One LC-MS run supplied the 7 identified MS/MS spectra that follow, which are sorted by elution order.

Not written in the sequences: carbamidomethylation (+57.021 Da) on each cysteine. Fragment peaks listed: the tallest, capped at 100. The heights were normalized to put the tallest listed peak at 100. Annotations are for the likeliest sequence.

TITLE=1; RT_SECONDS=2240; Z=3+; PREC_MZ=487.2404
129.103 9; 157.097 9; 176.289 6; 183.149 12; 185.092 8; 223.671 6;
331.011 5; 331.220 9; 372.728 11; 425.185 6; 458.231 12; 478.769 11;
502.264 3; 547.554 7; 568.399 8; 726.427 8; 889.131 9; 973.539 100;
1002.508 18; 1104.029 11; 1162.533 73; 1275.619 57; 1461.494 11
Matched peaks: 157.097 = a2, 185.092 = b2, 331.220 = y2, 458.231 = y12 3+, 1002.508 = y9, 1162.533 = y10, 1275.619 = y11
Putative IDs:
1) SPICGNSIGQDRR	0.90
Calculated monoisotopic mass: 1458.6998 Da | Backbone bonds with an ion: 5 of 12 | Residues whose order the peaks leave open: G5-D11

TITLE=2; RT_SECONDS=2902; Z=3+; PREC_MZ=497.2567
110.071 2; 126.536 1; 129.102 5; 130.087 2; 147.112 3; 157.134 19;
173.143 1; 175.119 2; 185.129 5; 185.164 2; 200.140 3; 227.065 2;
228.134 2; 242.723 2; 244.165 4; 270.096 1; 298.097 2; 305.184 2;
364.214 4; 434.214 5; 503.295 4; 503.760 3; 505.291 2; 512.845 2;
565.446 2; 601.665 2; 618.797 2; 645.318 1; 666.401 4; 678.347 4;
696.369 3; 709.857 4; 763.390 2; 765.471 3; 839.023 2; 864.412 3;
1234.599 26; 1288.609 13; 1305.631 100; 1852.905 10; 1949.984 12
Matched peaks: 157.134 = a2, 175.119 = y1, 185.129 = b2, 200.140 = internal LN-CO, 228.134 = internal LN, 503.295 = y4, 503.760 = y8 2+, 709.857 = y12 2+, 1234.599 = y10, 1288.609 = y11-NH3, 1305.631 = y11
Putative IDs:
1) ALANNMTRDTLNR	0.99
Calculated monoisotopic mass: 1488.7467 Da | Backbone bonds with an ion: 6 of 12 | Residues whose order the peaks leave open: M6-D9, T10-N12

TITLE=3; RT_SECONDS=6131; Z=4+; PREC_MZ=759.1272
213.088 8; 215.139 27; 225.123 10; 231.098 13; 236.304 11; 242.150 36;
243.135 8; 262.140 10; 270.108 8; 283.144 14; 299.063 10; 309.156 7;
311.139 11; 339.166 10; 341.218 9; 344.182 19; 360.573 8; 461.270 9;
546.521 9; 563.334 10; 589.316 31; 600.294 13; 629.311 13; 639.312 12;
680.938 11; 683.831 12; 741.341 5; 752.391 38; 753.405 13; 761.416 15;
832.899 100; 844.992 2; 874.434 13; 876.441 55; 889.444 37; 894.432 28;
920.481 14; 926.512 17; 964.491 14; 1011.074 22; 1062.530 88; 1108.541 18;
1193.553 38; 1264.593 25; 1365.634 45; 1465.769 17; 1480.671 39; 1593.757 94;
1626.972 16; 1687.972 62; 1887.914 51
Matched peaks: 213.088 = internal TE-H2O, 215.139 = a2, 225.123 = b2-H2O, 231.098 = internal TE, 242.150 = internal IQ, 243.135 = b2, 262.140 = y2, 339.166 = b3-H2O, 461.270 = y4, 600.294 = b5, 639.312 = b6-H2O, 752.391 = b7-H2O, 761.416 = y7, 832.899 = y15 2+, 876.441 = y8, 889.444 = y16 2+, 1062.530 = y9, 1193.553 = y10, 1264.593 = y11, 1365.634 = y12, 1480.671 = y13, 1593.757 = y14, 1887.914 = y17-H2O
Putative IDs:
1) ELNDKGIQTEQLALDTAMWDTAQAKDK	0.99
Calculated monoisotopic mass: 3032.4761 Da | Backbone bonds with an ion: 14 of 26 | Residues whose order the peaks leave open: E1-L2, N3-K5, G6-Q11, T21-Q23, A24-K25, D26-K27

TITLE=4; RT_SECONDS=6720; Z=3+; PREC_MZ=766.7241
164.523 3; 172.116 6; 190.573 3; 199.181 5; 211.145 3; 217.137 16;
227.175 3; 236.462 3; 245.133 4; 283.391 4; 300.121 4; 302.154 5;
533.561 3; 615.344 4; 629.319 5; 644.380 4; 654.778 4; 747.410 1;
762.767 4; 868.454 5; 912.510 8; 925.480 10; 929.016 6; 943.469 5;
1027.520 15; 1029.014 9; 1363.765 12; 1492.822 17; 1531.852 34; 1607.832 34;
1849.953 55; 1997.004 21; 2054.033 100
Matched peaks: 199.181 = internal II-CO, 217.137 = a2, 227.175 = internal II, 245.133 = b2, 302.154 = b3, 868.454 = y15 2+, 925.480 = y16 2+, 1027.520 = y18 2+, 1363.765 = y12, 1492.822 = y13, 1607.832 = y14, 1849.953 = y16, 1997.004 = y17, 2054.033 = y18
Putative IDs:
1) MLGFNQDEYLTSAREIIAAR	0.90
Calculated monoisotopic mass: 2297.1474 Da | Backbone bonds with an ion: 7 of 19 | Residues whose order the peaks leave open: M1-L2, Y9-R20

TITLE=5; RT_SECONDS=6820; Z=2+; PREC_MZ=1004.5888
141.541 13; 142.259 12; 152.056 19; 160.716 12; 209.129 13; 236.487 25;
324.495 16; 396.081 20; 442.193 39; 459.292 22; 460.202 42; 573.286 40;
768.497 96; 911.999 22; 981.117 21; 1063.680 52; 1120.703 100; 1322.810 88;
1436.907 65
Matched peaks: 442.193 = b5-H2O, 459.292 = y4, 460.202 = b5, 573.286 = b6, 768.497 = y7, 1063.680 = y10, 1120.703 = y11, 1322.810 = y13
Putative IDs:
1) TSAEAILTTGPVVPVIVVNK	0.90
Calculated monoisotopic mass: 2007.1616 Da | Backbone bonds with an ion: 7 of 19 | Residues whose order the peaks leave open: T1-A5, P11-V13, P14-I16, V17-K20

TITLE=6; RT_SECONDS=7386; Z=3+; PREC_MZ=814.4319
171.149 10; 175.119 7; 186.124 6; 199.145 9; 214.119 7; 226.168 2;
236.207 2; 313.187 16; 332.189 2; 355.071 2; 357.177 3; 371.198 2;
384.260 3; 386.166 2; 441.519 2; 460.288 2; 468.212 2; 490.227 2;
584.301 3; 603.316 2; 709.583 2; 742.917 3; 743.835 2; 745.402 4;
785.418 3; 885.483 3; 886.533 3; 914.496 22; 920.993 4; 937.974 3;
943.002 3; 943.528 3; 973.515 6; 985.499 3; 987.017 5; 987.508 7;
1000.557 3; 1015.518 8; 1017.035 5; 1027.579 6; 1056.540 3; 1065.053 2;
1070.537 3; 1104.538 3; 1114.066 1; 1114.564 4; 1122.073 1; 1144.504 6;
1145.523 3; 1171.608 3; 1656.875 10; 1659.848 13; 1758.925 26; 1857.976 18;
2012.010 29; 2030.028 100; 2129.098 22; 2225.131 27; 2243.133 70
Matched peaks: 171.149 = a2, 175.119 = y1, 186.124 = internal VN-CO, 199.145 = b2, 214.119 = internal VN, 313.187 = b3, 386.166 = internal NVGD, 584.301 = b6, 745.402 = y5, 920.993 = y15-NH3 2+, 973.515 = y7, 987.017 = y16 2+, 1015.518 = y17 2+, 1056.540 = y18-NH3 2+, 1065.053 = y18 2+, 1070.537 = y8-H2O, 1122.073 = y19 2+, 1171.608 = y20 2+, 1659.848 = y13, 1758.925 = y14, 1857.976 = y15, 2012.010 = y17-H2O, 2030.028 = y17, 2129.098 = y18, 2225.131 = y19-H2O, 2243.133 = y19
Putative IDs:
1) VVNVGDVVEVMVLDIDEERRR	0.99
Calculated monoisotopic mass: 2440.2744 Da | Backbone bonds with an ion: 11 of 20 | Residues whose order the peaks leave open: E9-D14, I15-D16, E17-R20

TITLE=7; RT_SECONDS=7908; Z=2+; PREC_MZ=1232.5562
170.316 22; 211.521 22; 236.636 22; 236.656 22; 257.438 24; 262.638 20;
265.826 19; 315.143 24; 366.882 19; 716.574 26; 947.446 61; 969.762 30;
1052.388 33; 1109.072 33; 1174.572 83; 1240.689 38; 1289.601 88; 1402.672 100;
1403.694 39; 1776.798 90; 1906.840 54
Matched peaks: 315.143 = internal AGW, 947.446 = y8, 1174.572 = y10, 1289.601 = y11, 1402.672 = y12, 1776.798 = y15
Putative IDs:
1) ELAGWMCDVLDNINDEATIER	0.90
Calculated monoisotopic mass: 2463.1046 Da | Backbone bonds with an ion: 5 of 20 | Residues whose order the peaks leave open: E1-M6, C7-V9, N12-I13, N14-R21

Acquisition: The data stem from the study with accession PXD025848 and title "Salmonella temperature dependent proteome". The specimen is from Salmonella enterica subsp. enterica serovar Typhimurium str. 14028S. Protease: trypsin. Acquisition instrument: Q Exactive.